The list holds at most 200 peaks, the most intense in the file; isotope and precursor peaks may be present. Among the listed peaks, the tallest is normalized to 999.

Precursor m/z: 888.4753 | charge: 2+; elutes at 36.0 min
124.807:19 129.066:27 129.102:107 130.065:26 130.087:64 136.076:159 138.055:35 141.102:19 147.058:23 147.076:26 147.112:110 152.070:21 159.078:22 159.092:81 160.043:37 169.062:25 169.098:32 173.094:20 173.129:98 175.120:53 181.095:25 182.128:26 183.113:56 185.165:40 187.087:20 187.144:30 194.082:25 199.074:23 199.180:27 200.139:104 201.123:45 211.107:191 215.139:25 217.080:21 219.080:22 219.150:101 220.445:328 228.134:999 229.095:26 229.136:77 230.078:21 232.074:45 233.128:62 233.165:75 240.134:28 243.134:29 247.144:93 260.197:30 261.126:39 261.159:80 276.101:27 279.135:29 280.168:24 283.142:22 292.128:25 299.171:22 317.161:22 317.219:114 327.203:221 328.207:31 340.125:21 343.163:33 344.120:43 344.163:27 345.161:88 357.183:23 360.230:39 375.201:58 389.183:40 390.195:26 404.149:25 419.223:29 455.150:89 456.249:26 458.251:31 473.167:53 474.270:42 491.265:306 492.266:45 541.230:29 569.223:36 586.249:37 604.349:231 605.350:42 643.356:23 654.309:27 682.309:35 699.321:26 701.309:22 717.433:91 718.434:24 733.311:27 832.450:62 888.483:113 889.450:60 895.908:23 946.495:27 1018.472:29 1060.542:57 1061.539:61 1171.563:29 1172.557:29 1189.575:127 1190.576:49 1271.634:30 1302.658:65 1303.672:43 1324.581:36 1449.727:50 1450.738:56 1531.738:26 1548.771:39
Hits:
1) VQVFIENNDILC[Propionamide]GLK | 0.90
Modifications: propionamide on C12 | Chemical formula: C79H130N20O24S | Matched intensity: 61% | Backbone bonds with an ion: 13 of 14 | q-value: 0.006 | Protein: Dynamin-like protein (PF3D7_1145400, Q8IHR4) | Position in protein: 359-373 | Species: Plasmodium falciparum | Order taken from the database: V1-Q2
Annotation: y1-18 (129.102), y1-17 (130.087), y1 (147.112), a2 (200.139), b2-17 (211.107), int. IE-28 (215.139), int. VF-28 (219.150), b2 (228.134), int. NN (229.095), b2 iso1 (229.136), int. ND (230.078), int. C[Propionamide]G (232.074), int. FI-28 (233.165), int. IE (243.134), int. VF (247.144), y2 (260.197), int. FI (261.159), y3 (317.219), b3 (327.203), b3 iso1 (328.207), int. NDI (343.163), int. NND (344.120), int. LC[Propionamide]G (345.161), int. VFI (360.230), int. QVF (375.201), b4 (474.270), y4 (491.265), y4 iso1 (492.266), y5 (604.349), y5 iso1 (605.350), y6 (717.433), y6 iso1 (718.434), y7 (832.450), y8 (946.495), y9 (1060.542), y9 iso1 (1061.539), y10-18 (1171.563), y10-18 iso1 (1172.557), y10 (1189.575), y10 iso1 (1190.576), y11 (1302.658), y11 iso1 (1303.672), y12 (1449.727), y12 iso1 (1450.738)

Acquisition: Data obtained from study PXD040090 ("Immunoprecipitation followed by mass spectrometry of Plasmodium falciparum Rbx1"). In terms of species, the sample is from Plasmodium falciparum 3D7. Experimental condition: genotype: episomal PfRbx1-myc expression; treatment: Myc-Trap immunoprecipitation; extract: anti-Myc immunoprecipitate eluate. Digestion enzyme: trypsin. Instrument: Q Exactive HF (fragmentation by HCD).